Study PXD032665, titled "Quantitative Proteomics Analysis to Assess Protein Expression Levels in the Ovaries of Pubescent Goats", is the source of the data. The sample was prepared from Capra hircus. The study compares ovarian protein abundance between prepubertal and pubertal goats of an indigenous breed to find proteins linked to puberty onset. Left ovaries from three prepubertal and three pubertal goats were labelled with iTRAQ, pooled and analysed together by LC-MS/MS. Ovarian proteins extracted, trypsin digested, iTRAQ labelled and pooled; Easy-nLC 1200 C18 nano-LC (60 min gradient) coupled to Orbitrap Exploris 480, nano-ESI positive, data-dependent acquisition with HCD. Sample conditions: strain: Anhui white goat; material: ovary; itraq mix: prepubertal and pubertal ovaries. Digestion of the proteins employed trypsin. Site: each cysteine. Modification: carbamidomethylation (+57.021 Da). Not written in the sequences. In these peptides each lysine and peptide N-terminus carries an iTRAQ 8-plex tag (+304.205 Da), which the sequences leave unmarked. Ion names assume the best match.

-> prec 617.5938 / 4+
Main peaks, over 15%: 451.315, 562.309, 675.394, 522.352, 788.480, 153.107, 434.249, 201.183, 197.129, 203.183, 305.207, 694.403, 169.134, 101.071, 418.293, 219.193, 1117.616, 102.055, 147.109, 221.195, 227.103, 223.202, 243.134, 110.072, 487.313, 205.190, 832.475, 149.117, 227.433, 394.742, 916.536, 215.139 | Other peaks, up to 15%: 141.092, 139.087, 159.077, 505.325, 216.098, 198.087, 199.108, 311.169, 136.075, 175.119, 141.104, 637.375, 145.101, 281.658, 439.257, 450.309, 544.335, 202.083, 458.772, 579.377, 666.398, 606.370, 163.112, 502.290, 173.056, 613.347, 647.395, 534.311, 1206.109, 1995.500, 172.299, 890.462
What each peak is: 451.315 (y1) | 522.352 (y2) | 637.375 (y3) | 694.403 (y4) | 434.249 (b1) | 562.309 (b2) | 675.394 (b3) | 788.480 (b4) | 916.536 (b5) | 1117.616 (b7) | 505.325 (y2-NH3) | 534.311 (a2) | 647.395 (a3) | 613.347 (parent-NH3++++) | 311.169 (int(NPV)) | 101.071 (immonium Q) | 102.055 (immonium E)
Proposed peptide: EQLLQSNPVLEAFGN(+0.98)AK - 99%
Mass error: -4.8 ppm; Cleavages seen: 10 of 16; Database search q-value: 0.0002; Residues the ladder does not order: S6-N7, P8-F13